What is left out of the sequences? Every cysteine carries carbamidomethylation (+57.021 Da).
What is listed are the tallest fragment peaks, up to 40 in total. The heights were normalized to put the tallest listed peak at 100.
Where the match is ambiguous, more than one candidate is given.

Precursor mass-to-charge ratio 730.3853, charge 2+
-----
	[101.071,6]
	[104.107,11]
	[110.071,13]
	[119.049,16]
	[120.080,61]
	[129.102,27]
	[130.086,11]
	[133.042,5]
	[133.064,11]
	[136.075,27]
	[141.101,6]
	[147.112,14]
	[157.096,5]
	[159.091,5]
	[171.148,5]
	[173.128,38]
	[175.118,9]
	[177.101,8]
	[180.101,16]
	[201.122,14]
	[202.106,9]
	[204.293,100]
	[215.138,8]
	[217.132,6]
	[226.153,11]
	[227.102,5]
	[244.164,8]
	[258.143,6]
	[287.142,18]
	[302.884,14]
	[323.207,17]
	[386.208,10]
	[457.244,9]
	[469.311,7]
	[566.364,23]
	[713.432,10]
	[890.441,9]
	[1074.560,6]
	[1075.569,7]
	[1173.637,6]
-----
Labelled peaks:
* 147.112 = y1
* 890.441 = y8
* 1074.560 = y10
* 1173.637 = y11
* 287.142 = b2
* 386.208 = b3
* 457.244 = b4
* 129.102 = y1-H2O
* 130.086 = y1-NH3
* 1075.569 = y10 13C
Rank 1: [Delta:H(2)C(2)]-IM[Oxidation]VALGEEDLSIK
Estimated probability: 40%
Precursor neutral mass: 1458.756 Da

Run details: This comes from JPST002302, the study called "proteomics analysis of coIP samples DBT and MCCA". Taxonomy: Mus musculus. Sample conditions: genotype: wild type; treatment: anti-DBT antibody pull-down. The protein sample was treated with trypsin for digestion. Instrument: Q Exactive, HCD.